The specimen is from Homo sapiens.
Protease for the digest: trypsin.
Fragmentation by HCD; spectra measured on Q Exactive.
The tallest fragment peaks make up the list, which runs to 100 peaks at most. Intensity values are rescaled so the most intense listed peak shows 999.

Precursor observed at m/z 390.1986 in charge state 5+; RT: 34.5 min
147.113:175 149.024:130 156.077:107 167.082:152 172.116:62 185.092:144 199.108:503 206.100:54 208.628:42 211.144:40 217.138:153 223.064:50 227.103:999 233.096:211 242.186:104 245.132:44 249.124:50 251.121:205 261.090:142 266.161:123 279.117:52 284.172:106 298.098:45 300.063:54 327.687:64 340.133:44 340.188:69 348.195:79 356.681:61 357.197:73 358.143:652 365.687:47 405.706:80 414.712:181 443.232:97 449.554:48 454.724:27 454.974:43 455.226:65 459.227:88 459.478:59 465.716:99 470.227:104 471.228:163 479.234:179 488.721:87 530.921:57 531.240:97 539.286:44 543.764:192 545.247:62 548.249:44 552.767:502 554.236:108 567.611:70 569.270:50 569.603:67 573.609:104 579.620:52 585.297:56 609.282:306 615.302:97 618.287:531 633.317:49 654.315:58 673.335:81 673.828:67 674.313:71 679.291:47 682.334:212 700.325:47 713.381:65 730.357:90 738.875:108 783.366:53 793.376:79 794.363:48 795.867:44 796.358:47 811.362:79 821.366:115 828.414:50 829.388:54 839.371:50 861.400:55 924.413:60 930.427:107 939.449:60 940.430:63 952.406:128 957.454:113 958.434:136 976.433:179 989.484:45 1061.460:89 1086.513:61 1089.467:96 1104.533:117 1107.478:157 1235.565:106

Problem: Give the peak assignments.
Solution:
147.113  y1 +K
284.172  y2 +H
713.381  y5 +RLC[Carbamidomethyl]
357.197  y5(2+)
828.414  y6 +D
414.712  y6(2+)
957.454  y7 +E
479.234  y7(2+)
1104.533  y8 +F
552.767  y8(2+)
1235.565  y9 +M
618.287  y9(2+)
682.334  y10(2+) +K
455.226  y10(3+)
738.875  y11(2+) +L
579.620  y13(3+) +EM
211.144  b2 +LP
340.188  b3 +E
471.228  b4 +M
266.161  y2-H2O
405.706  y6-H2O(2+)
939.449  y7-H2O
940.430  y7-NH3
470.227  y7-H2O(2+)
1086.513  y8-H2O
543.764  y8-H2O(2+)
673.335  y10-H2O(2+)
673.828  y10-NH3(2+)
730.357  y11-NH3(2+)
348.195  b6-NH3(2+)
609.282  b10-NH3(2+)
443.232  a4
340.133  internal PEM-H2O
358.143  internal PEM
545.247  internal DRLC[Carbamidomethyl]
548.249  internal FEDR

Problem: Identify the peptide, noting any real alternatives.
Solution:
- LPEMLKMFEDRLC[Carbamidomethyl]HK [99%]

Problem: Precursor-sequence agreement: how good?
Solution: By calculation the m/z is 390.1988, which means an error of -0.5 ppm.

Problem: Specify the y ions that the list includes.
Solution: y1, y2, y5, y6, y7, y8, y9, y10, y11 and y13.